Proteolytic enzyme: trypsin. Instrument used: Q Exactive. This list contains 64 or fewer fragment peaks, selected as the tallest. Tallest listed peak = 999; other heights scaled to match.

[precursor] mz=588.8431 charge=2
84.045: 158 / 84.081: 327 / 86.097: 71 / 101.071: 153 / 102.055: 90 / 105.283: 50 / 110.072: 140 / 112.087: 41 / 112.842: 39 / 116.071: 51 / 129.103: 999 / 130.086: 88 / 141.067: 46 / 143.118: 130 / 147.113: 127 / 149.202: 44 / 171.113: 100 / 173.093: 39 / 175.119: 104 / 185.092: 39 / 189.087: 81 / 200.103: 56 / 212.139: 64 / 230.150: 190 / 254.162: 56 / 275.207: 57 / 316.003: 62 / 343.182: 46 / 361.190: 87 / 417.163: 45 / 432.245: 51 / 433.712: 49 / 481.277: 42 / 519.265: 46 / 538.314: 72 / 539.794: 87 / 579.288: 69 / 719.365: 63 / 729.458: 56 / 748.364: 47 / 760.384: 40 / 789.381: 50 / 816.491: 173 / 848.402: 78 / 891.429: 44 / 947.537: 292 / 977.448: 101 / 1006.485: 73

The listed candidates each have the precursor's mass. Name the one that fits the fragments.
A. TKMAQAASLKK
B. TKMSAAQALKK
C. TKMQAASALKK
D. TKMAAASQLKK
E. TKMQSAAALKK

B fits best. Matches among the b and y ions: 8 for A, 10 for B, 8 for C, 8 for D and 8 for E.

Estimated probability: 99%
Marked peaks:
147.113	y1
275.207	y2
729.458	y7
816.491	y8
947.537	y9
538.314	y10++
230.150	b2
361.190	b3
519.265	b5
789.381	b8
129.103	y1-H2O
130.086	y1-NH3
212.139	b2-H2O
343.182	b3-H2O
84.045	Imm-Q-NH3
84.081	Imm-K-NH3
86.097	Imm-L/I
101.071	Imm-Q